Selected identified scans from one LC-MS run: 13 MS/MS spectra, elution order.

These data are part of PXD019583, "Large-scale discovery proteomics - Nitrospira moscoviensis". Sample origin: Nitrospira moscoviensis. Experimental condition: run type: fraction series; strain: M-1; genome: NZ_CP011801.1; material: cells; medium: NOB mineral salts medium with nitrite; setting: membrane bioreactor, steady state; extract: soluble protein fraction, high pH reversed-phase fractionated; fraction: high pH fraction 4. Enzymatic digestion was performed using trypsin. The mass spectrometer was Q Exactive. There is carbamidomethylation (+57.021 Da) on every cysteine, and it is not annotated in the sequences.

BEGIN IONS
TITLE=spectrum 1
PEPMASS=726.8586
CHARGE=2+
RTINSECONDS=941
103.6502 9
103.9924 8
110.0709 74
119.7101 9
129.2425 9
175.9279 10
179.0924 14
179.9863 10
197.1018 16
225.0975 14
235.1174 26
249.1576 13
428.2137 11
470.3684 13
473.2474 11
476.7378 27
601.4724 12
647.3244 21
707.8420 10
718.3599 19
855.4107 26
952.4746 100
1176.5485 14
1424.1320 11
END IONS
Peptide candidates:
#1 IYSHPHAIAQCR - 90%
Modifications: only the fixed ones | Chemical formula: C63H97N21O17S | Precursor mass error: -4.5 ppm
Fragment annotation: {"110.0709": "immonium H", "197.1018": "SH-28 internal", "225.0975": "SH internal", "235.1174": "HP internal", "249.1576": "a2", "428.2137": "y7^2+", "476.7378": "y8^2+", "647.3244": "y5", "718.3599": "y6", "855.4107": "y7", "952.4746": "y8", "1176.5485": "y10"}

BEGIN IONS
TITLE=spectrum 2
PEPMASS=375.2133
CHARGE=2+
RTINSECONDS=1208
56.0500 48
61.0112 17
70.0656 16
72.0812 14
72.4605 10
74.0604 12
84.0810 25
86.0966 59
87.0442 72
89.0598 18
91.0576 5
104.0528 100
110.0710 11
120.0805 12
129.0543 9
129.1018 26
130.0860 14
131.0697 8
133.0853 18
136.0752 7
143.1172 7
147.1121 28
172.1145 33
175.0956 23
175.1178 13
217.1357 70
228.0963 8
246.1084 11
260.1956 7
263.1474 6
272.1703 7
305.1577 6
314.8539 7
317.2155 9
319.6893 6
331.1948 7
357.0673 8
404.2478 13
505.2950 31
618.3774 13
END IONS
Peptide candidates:
#1 MLTSGLK - 99%
Modifications: none | Chemical formula: C32H60N8O10S | Precursor mass error: -4.3 ppm
Fragment annotation: {"74.0604": "immonium T", "84.0810": "immonium K-17", "86.0966": "immonium L/I", "104.0528": "immonium M", "129.1018": "y1-18", "130.0860": "y1-17", "147.1121": "y1", "217.1357": "a2", "228.0963": "TSG-18 internal", "246.1084": "TSG internal", "260.1956": "y2", "317.2155": "y3", "404.2478": "y4", "505.2950": "y5", "618.3774": "y6"}

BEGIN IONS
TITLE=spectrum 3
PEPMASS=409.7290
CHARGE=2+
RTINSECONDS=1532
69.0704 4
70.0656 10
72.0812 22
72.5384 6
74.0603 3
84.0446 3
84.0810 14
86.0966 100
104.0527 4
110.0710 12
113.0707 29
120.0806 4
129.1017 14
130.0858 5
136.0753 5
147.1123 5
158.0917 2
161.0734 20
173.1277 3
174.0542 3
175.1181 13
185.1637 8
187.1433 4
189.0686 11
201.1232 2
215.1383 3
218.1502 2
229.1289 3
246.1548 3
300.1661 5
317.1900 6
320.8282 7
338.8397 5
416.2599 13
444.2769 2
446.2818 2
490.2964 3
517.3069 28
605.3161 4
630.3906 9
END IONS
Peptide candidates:
#1 GMITVAAR - 99%
Modifications: none | Chemical formula: C34H63N11O10S | Precursor mass error: -5.6 ppm
Fragment annotation: {"72.0812": "immonium V", "74.0603": "immonium T", "86.0966": "immonium L/I", "104.0527": "immonium M", "158.0917": "y1-17", "161.0734": "a2", "173.1277": "TV-28 internal", "175.1181": "y1", "187.1433": "IT-28 internal", "189.0686": "b2", "201.1232": "TV internal", "215.1383": "IT internal", "229.1289": "y2-17", "246.1548": "y2", "300.1661": "y3-17", "317.1900": "y3", "416.2599": "y4", "517.3069": "y5", "630.3906": "y6"}

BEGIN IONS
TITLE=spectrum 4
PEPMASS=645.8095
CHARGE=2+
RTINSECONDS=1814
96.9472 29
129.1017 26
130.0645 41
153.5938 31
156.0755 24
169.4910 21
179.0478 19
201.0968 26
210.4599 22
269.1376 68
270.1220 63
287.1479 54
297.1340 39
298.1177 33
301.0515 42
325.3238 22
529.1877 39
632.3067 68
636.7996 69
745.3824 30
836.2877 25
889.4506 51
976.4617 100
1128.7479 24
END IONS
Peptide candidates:
#1 QWSGSLSQNAGR - 90%
Modifications: none | Chemical formula: C53H83N19O19 | Precursor mass error: -5.3 ppm
Fragment annotation: {"287.1479": "a2", "297.1340": "b2-18", "298.1177": "b2-17", "632.3067": "y6", "636.7996": "parent-18^2+", "745.3824": "y7", "889.4506": "y9", "976.4617": "y10"}

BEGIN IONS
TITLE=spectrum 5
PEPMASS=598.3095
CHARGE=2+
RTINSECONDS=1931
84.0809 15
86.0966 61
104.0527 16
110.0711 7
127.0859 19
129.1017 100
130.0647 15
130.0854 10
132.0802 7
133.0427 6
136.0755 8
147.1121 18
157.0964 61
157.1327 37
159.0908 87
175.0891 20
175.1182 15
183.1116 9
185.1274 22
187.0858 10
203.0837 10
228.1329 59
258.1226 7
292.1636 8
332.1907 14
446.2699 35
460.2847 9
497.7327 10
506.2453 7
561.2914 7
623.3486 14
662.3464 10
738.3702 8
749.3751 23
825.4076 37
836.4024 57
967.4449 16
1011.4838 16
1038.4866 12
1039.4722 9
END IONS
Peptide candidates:
#1 LAWSDYKGQK - 99%
Modifications: none | Chemical formula: C55H82N14O16 | Precursor mass error: +0.9 ppm
Fragment annotation: {"84.0809": "immonium K-17", "86.0966": "immonium L/I", "129.1017": "y1-18", "130.0854": "y1-17", "136.0755": "immonium Y", "147.1121": "y1", "157.1327": "a2", "159.0908": "immonium W", "185.1274": "b2", "332.1907": "y3", "460.2847": "y4", "497.7327": "y8-17^2+", "506.2453": "y8^2+", "623.3486": "y5", "738.3702": "y6", "825.4076": "y7", "1011.4838": "y8"}
Another precursor seems to contribute: GVAMSSTDGLTR, charge 2, m/z 597.79; its peaks: b2 157.0964, y1 175.1182, b3 228.1329, y4 446.2699, y6 662.3464, y7 749.3751, y8 836.4024, y9 967.4449, y10 1038.4866

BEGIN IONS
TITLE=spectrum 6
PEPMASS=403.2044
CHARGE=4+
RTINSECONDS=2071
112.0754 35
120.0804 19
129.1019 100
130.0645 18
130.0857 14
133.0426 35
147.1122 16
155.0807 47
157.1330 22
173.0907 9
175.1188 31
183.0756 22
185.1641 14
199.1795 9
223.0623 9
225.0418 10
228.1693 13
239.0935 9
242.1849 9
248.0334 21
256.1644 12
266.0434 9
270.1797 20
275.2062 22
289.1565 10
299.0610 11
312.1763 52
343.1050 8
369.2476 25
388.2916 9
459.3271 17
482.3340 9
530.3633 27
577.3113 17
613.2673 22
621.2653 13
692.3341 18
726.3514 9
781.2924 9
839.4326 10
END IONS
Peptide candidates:
#1 EACDFRDSVAAIKK - 90%
Modifications: only the fixed ones | Chemical formula: C68H112N20O23S | Precursor mass error: -2.8 ppm
Fragment annotation: {"120.0804": "immonium F", "129.1019": "y1-18", "130.0857": "y1-17", "133.0426": "immonium C(cam)", "147.1122": "y1", "173.0907": "a2", "183.0756": "b2-18", "256.1644": "AAI internal", "275.2062": "y2", "343.1050": "b3-18", "388.2916": "y3", "459.3271": "y4", "530.3633": "y5"}

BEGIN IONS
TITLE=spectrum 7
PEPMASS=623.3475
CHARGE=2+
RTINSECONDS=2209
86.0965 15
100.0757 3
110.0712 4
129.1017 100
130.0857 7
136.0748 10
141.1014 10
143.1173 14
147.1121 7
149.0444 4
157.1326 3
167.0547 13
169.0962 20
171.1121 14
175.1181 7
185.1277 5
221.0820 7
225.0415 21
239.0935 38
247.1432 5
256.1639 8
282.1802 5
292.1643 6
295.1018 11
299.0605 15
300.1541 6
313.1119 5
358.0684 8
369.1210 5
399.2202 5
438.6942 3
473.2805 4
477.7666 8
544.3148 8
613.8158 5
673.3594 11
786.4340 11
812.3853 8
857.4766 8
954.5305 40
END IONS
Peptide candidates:
#1 YKPAIEAALNR - 99%
Modifications: none | Chemical formula: C56H92N16O16 | Precursor mass error: -5.8 ppm
Fragment annotation: {"86.0965": "immonium L/I", "136.0748": "immonium Y", "175.1181": "y1", "256.1639": "AAL internal", "282.1802": "PAI internal", "292.1643": "b2", "473.2805": "y4", "477.7666": "y9^2+", "544.3148": "y5", "673.3594": "y6", "786.4340": "y7", "857.4766": "y8", "954.5305": "y9"}

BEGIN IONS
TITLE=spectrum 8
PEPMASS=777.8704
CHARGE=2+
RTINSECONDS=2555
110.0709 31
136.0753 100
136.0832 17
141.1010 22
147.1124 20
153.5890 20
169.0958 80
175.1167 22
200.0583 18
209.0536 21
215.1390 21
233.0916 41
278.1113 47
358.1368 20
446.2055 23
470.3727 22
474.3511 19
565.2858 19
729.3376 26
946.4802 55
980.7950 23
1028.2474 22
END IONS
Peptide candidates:
#1 YNPAYPYHVTMAK - 90%
Modifications: none | Chemical formula: C73H103N17O19S | Precursor mass error: -4.8 ppm
Fragment annotation: {"110.0709": "immonium H", "136.0753": "immonium Y", "141.1010": "PA-28 internal", "147.1124": "y1", "169.0958": "PA internal", "278.1113": "b2", "358.1368": "b3-17", "446.2055": "b4", "729.3376": "PAYPYH internal", "946.4802": "y8"}

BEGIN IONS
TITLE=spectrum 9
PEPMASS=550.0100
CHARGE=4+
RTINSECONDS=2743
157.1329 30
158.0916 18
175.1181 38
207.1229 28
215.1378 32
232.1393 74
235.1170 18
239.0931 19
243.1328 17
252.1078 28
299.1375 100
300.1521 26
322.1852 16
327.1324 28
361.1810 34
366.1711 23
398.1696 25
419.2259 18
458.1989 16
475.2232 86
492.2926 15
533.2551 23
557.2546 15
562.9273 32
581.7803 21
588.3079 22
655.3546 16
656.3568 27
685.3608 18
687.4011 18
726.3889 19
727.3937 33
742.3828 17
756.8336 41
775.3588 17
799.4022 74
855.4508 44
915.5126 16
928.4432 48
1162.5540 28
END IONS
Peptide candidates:
#1 YYAIHNICPHEGGPLNEGR - 99%
Modifications: only the fixed ones | Chemical formula: C96H141N29O29S | Precursor mass error: -2.8 ppm
Fragment annotation: {"158.0916": "y1-17", "175.1181": "y1", "207.1229": "PH-28 internal", "232.1393": "y2", "235.1170": "PH internal", "252.1078": "HN internal", "299.1375": "a2", "322.1852": "AIH internal", "327.1324": "b2", "361.1810": "y3", "398.1696": "b3", "458.1989": "y4-17", "475.2232": "y4", "533.2551": "y10^2+", "562.9273": "y15^3+", "581.7803": "y11^2+", "588.3079": "y5", "685.3608": "y6", "742.3828": "y7", "756.8336": "b13^2+", "775.3588": "y14^2+", "799.4022": "y8", "928.4432": "y9", "1162.5540": "y11"}

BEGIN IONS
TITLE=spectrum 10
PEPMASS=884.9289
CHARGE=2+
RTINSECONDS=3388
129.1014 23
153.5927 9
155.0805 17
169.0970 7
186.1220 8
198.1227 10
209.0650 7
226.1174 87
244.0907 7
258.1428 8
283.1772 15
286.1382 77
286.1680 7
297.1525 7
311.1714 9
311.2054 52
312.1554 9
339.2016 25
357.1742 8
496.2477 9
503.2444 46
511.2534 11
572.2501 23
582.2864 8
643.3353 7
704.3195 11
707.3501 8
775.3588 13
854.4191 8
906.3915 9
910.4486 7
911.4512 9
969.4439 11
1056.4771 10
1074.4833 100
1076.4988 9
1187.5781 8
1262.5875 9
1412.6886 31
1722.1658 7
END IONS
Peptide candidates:
#1 GDLAPGAIPAMAGGSPGKDS - 90%
Modifications: none | Chemical formula: C74H121N21O27S | Precursor mass error: -1.6 ppm
Fragment annotation: {"155.0805": "PG internal", "169.0970": "AP internal", "186.1220": "GK internal", "226.1174": "APG internal", "258.1428": "a3", "283.1772": "PGK internal", "286.1382": "b3", "297.1525": "APGA internal", "339.2016": "LAPG internal", "357.1742": "b4", "503.2444": "y5", "511.2534": "b6", "582.2864": "b7", "704.3195": "y8", "775.3588": "y9", "906.3915": "y10", "1056.4771": "y12-18", "1074.4833": "y12", "1187.5781": "y13", "1412.6886": "y16"}

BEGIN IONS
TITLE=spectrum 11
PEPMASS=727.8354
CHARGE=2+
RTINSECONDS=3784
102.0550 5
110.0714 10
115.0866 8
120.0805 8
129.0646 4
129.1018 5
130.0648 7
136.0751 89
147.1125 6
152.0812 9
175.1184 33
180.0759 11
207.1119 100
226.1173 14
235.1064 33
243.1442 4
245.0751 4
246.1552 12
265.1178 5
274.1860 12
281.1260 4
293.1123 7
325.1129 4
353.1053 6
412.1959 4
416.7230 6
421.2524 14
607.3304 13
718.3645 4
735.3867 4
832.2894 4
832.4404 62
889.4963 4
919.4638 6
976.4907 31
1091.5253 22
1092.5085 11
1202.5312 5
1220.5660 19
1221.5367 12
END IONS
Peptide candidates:
#1 AYEDGSPQWFVR - 99%
Modifications: none | Chemical formula: C67H91N17O20 | Precursor mass error: -4.4 ppm
Fragment annotation: {"102.0550": "immonium E", "120.0805": "immonium F", "136.0751": "immonium Y", "175.1184": "y1", "207.1119": "a2", "226.1173": "PQ internal", "235.1064": "b2", "245.0751": "ED internal", "265.1178": "YE-28 internal", "274.1860": "y2", "293.1123": "YE internal", "412.1959": "PQW internal", "416.7230": "y6^2+", "421.2524": "y3", "607.3304": "y4", "718.3645": "y5-17", "735.3867": "y5", "832.4404": "y6", "919.4638": "y7", "976.4907": "y8", "1091.5253": "y9", "1220.5660": "y10"}

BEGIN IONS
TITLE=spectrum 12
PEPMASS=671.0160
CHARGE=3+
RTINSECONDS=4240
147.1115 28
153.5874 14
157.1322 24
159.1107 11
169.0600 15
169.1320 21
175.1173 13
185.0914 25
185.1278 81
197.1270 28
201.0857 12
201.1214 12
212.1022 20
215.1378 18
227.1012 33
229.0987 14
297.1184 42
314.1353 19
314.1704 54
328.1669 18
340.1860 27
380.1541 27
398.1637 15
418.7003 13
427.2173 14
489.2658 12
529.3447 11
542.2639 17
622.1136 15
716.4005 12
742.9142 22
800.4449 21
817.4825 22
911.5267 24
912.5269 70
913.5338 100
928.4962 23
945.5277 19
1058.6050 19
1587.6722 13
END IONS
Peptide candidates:
#1 (pyro)-QGQTESPELIQSIKDQVK - 99%
Modifications: cyclisation to pyroglutamate on the N-terminus | Chemical formula: C86H143N23O32 | Precursor mass error: -0.4 ppm
Fragment annotation: {"147.1115": "y1", "169.0600": "b2", "297.1184": "b3", "314.1353": "ESP internal", "340.1860": "PEL internal", "380.1541": "b4-18", "398.1637": "b4", "427.2173": "SPEL internal", "489.2658": "y4", "742.9142": "y13^2+", "800.4449": "y7-17", "817.4825": "y7", "928.4962": "y8-17", "945.5277": "y8", "1058.6050": "y9"}

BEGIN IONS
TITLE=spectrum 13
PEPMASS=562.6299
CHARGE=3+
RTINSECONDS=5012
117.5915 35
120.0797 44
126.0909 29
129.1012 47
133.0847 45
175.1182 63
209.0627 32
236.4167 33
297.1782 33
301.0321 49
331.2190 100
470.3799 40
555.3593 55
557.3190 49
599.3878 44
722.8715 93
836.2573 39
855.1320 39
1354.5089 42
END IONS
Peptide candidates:
#1 AGLESDLQALIEDRR - 90%
Modifications: none | Chemical formula: C70H120N22O26 | Precursor mass error: -3.9 ppm
Fragment annotation: {"175.1182": "y1", "331.2190": "y2", "557.3190": "y9^2+", "722.8715": "y12^2+"}